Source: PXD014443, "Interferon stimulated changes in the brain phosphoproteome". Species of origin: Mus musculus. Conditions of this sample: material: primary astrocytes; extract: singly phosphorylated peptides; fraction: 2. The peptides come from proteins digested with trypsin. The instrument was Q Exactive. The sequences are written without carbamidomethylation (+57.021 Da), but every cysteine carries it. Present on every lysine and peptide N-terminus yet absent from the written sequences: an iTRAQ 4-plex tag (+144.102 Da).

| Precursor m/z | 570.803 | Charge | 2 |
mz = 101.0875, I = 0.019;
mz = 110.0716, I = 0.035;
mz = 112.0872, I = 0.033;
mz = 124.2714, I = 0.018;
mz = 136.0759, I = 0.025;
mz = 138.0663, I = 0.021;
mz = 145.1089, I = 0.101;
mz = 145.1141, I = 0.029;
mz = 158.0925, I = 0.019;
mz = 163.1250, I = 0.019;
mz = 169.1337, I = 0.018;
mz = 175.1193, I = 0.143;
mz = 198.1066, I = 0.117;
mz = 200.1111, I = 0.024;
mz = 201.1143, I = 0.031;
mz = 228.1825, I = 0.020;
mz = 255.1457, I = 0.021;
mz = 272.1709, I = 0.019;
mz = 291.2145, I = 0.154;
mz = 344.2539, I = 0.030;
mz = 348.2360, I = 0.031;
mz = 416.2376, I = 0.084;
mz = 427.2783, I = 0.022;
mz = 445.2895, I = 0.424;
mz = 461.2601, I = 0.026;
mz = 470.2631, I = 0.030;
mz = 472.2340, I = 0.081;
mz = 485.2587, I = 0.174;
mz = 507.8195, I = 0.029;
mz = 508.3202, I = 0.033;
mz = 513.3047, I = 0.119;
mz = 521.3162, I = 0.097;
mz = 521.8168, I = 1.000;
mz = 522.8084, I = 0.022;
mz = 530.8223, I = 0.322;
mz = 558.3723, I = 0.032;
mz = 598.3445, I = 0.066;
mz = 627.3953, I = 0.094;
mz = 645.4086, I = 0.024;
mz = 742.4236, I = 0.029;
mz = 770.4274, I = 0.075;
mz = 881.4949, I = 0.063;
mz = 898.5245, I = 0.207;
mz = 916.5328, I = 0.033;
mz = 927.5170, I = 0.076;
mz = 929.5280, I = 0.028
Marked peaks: 521.8168 -> p-H3PO4++; 445.2895 -> y3; 485.2587 -> b3-H3PO4; 291.2145 -> y1; 145.1089 -> whole tag; 627.3953 -> y5-H3PO4; 416.2376 -> b2; 598.3445 -> b4-H3PO4; 112.0872 -> Imm-R-NH3; 558.3723 -> y4; 348.2360 -> y2; 742.4236 -> y6-H3PO4; 427.2783 -> y3-H2O
Putative peptide: RDS(ph)LPGK
Assignment confidence: 0.99
Mods: phosphorylation on S3; Backbone bonds with an ion: 5 of 6; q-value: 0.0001; Source protein: Kinesin-associated protein 3 (Kifap3, P70188); Observed mass: 1139.591 Da; Stretches of unproven order: R1-D2